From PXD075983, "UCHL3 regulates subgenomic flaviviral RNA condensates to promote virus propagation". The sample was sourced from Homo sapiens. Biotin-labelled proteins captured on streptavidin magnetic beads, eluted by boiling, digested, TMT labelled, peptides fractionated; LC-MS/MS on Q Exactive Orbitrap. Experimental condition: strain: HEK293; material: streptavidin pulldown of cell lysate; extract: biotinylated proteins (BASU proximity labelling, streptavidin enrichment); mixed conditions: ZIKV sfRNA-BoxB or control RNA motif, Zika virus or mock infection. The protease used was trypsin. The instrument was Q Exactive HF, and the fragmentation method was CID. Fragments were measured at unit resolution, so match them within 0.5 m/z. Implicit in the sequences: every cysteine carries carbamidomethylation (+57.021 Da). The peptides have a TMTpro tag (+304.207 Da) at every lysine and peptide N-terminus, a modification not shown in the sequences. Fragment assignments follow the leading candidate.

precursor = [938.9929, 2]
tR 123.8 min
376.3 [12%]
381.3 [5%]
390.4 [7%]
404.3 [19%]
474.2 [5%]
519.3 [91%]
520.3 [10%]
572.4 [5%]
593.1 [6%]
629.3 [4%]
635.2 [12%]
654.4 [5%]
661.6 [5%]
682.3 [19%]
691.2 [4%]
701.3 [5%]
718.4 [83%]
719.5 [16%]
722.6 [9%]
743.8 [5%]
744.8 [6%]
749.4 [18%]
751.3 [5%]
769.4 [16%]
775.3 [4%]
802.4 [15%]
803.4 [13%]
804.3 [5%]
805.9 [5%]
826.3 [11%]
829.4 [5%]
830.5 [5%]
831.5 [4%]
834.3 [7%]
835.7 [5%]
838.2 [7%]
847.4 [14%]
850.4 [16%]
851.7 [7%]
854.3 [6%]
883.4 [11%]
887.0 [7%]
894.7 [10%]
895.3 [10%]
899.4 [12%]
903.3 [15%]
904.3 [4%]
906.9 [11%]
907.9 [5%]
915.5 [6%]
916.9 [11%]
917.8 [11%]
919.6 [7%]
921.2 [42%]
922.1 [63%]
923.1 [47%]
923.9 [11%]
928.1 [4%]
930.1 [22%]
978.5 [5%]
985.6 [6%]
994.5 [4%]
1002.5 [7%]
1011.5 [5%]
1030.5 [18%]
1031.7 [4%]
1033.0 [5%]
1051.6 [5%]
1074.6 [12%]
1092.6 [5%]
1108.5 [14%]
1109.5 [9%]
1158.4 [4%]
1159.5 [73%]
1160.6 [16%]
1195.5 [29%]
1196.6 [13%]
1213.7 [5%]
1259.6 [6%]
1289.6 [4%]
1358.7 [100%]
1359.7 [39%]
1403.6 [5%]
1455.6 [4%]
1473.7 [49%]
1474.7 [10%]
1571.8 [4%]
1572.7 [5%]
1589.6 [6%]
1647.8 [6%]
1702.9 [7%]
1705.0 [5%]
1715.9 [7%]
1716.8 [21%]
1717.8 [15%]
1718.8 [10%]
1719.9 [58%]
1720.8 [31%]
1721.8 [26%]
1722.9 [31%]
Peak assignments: 474.2 is y4, 718.4 is y6, 847.4 is y7, 994.5 is y8, 1051.6 is y9, 1108.5 is y10, 1195.5 is y11, 1358.7 is y12, 1473.7 is y13, 404.3 is b1, 519.3 is b2, 682.3 is b3, 769.4 is b4, 826.3 is b5, 883.4 is b6, 1030.5 is b7, 1159.5 is b8, 1403.6 is b10, 1589.6 is b12, 1702.9 is b13, 701.3 is y6-NH3, 829.4 is y7-H2O, 830.5 is y7-NH3, 1571.8 is b12-H2O, 376.3 is a1, 654.4 is a3, 1002.5 is a7, 930.1 is prec-H2O++, 520.3 is b2 iso1, 719.5 is y6 iso1, 1031.7 is b7 iso1, 1109.5 is y10 iso1, 1160.6 is b8 iso1, 1196.6 is y11 iso1, 1359.7 is y12 iso1, 1474.7 is y13 iso1, 1572.7 is b12-H2O iso1
Call: VDYSGGFEPFSVLR, secure, 99%
Elemental formula: C81[13C]7H130N18[15N]2O25; Theoretical neutral mass: 1875.9692 Da; Mass error: +1.1 ppm; Intensity explained: 51%; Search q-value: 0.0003; Source protein: Double-strand break repair protein MRE11 (MRE11, P49959)